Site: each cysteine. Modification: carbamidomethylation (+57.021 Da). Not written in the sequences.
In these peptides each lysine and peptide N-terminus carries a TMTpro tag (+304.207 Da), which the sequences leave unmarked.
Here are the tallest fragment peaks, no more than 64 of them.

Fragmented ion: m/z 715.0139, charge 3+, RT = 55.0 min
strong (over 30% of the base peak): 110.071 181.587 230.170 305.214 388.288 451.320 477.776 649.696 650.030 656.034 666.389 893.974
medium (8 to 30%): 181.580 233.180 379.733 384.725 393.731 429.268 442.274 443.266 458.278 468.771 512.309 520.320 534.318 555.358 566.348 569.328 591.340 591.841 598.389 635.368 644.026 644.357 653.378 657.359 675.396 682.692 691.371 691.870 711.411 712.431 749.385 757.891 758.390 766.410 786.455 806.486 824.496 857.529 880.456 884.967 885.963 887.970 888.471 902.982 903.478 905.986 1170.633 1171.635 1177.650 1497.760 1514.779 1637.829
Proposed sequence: RTSHVS(ph)INMS(ph)DK
Match confidence: firm
Not ruled out: n/a
Calculated mass: 2142.0191 Da
Precursor mass error: +0.4 ppm
Share of listed intensity explained: 30%
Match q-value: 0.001
Precursor neutral mass: 2142.020 Da
Ion assignments: 110.071 imm(H), 305.214 tag ion, 384.725 b4-H2O 2+, 393.731 b4 2+, 443.266 b5 2+, 451.320 y1, 477.776 b6-H3PO4 2+, 534.318 b7-H3PO4 2+, 566.348 y2, 591.340 b8-H3PO4 2+, 591.841 b8-H3PO4 2+ 13C, 635.368 y3-H3PO4, 766.410 y4-H3PO4, 786.455 b4, 880.456 y5-H3PO4

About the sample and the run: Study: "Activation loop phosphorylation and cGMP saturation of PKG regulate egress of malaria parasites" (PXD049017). Sample: Plasmodium falciparum 3D7. Digestion: trypsin. Spectra were recorded on Orbitrap Eclipse using HCD fragmentation.